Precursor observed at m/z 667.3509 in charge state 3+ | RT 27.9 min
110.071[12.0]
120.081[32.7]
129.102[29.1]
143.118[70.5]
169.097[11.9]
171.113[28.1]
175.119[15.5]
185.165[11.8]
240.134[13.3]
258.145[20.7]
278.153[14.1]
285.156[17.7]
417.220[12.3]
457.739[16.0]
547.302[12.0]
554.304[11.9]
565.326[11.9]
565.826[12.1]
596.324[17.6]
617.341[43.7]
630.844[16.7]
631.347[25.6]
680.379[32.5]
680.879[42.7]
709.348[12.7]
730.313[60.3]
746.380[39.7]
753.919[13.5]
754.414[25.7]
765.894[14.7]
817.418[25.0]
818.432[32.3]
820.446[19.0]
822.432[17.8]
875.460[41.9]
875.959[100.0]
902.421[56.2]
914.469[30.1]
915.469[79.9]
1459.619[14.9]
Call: GIGEILC[+71.0371]H[+15.9949]AAIDKAKDMK
How sure: 25%
Alternative assignments: GIGEILC[+71.0371]HAAIDKAKDM[+15.9949]K 10%
Same sequence; the site is what is uncertain.
Measured neutral mass: 1999.031 Da
Matched peaks under the best match:
m/z 110.071: immonium H
m/z 129.102: y1-H2O
m/z 143.118: a2
m/z 171.113: b2
m/z 278.153: y2
m/z 709.348: y12^2
m/z 765.894: y13^2
m/z 817.418: y7-H2O
m/z 822.432: y14^2
m/z 915.469: y16^2

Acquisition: Sample organism: Akkermansia muciniphila ATCC BAA-835. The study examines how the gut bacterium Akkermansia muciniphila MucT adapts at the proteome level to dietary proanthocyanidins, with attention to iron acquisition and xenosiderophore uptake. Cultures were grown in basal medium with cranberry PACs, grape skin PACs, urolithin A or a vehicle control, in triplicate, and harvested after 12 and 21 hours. Digestion was done with trypsin. Spectra were recorded on Orbitrap Exploris 480 using HCD fragmentation.